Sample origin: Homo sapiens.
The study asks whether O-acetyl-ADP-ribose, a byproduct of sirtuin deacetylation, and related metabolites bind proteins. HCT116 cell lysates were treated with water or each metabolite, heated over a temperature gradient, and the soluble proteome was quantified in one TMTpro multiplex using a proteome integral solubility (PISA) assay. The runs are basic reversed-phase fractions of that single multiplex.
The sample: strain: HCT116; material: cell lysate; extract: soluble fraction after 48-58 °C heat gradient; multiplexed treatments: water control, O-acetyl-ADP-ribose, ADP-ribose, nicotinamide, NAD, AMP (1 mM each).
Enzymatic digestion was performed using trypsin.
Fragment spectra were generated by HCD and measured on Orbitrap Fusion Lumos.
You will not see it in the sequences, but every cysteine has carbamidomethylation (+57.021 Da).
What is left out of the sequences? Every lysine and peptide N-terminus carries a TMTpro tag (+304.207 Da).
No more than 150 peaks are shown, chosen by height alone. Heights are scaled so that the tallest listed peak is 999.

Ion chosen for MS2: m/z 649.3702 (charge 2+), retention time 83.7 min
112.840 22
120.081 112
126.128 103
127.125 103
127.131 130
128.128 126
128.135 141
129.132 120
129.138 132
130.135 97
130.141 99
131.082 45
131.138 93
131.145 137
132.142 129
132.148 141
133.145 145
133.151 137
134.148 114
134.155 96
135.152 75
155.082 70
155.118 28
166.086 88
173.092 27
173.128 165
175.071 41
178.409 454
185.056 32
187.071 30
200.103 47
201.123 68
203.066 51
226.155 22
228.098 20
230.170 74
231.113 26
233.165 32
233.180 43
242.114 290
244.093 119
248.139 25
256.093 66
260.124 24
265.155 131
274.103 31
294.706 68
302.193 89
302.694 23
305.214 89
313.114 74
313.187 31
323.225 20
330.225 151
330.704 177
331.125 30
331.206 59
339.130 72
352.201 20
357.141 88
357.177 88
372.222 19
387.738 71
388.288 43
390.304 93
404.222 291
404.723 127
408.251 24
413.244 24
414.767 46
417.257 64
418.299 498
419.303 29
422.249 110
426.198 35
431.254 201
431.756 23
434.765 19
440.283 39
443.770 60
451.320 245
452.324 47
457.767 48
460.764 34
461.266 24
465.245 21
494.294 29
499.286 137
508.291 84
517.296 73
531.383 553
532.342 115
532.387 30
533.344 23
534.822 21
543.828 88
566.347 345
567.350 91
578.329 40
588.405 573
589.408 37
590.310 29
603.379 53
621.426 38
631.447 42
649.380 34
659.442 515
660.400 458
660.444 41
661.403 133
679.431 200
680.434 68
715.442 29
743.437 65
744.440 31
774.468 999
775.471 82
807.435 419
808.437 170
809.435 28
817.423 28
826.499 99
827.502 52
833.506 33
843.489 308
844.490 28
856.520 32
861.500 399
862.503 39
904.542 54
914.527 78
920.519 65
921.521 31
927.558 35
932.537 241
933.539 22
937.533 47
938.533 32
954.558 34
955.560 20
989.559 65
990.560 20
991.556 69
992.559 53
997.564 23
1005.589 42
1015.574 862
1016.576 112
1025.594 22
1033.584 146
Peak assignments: immonium F = 120.08, reporter ion = 126.13, reporter ion = 127.13, reporter ion = 127.13, reporter ion = 128.13, reporter ion = 128.14, reporter ion = 129.13, reporter ion = 129.14, reporter ion = 130.14, reporter ion = 130.14, reporter ion = 131.14, reporter ion = 131.15, reporter ion = 132.14, reporter ion = 132.15, reporter ion = 133.15, reporter ion = 133.15, reporter ion = 134.15, reporter ion = 134.16, reporter ion = 135.15, internal-AT-18 = 155.08, y1 = 166.09, internal-AT = 173.09, internal-TV-28 = 173.13, internal-DS-28 = 175.07, internal-DS-18 = 185.06, internal-AD = 187.07, internal-TV = 201.12, internal-DS = 203.07, internal-SAT-18 = 242.11, internal-GAD = 244.09, internal-ADS-18 = 256.09, internal-SAT = 260.12, y2 = 265.16, internal-ADS = 274.10, intact tag = 305.21, internal-GADS = 331.13, internal-LGAD = 357.18, a1 = 390.30, b1 = 418.30, b1 isotope = 419.30, b2 = 531.38, b2 isotope = 532.39, b3 = 588.41, b3 isotope = 589.41, a4 = 631.45, b4 = 659.44, b4 isotope = 660.44, b5 = 774.47, b5 isotope = 775.47, a6 = 833.51, b6-18 = 843.49, b6-18 isotope = 844.49, b6 = 861.50, b6 isotope = 862.50, a7 = 904.54, b7-18 = 914.53, b7 = 932.54, b7 isotope = 933.54, a8 = 1005.59, b8-18 = 1015.57, b8-18 isotope = 1016.58, b8 = 1033.58
Hits:
  LLGADSATVF - 99%
Calculated mass: 1296.7250 Da | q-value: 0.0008 | Source protein: Palladin (PALLD, Q8WX93) | Residues: 936-945 | Species: Homo sapiens | Precursor neutral mass: 1296.726 Da | Peptide ends: one end was not made by the enzyme | Stretches of unproven order: none